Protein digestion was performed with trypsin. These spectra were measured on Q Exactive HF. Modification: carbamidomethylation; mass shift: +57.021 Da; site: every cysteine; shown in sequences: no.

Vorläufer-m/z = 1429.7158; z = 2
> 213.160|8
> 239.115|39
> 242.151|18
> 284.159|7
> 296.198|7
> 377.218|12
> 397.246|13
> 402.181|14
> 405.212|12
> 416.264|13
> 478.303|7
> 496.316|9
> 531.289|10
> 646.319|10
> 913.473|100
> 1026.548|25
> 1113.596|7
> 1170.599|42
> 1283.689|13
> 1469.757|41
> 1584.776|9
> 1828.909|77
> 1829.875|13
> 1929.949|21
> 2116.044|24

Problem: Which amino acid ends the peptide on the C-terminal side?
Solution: Arginine [R].

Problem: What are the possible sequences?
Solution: LVTTVTQGETPFDGEIGSLPAVDDLQR [0.90]

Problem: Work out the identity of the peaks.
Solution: {"b(2)": 213.160, "internal-LQ": 242.151, "b(3)-H2O": 296.198, "b(4)-H2O": 397.246, "y(3)": 416.264, "b(5)-H2O": 496.316, "y(4)": 531.289, "y(5)": 646.319, "y(8)": 913.473, "y(9)": 1026.548, "y(10)": 1113.596, "y(11)": 1170.599, "y(12)": 1283.689, "y(14)": 1469.757, "y(15)": 1584.776, "y(17)": 1828.909, "y(18)": 1929.949, "y(20)": 2116.044}

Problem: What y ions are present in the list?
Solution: y3, y4, y5, y8, y9, y10, y11, y12, y14, y15, y17, y18 and y20.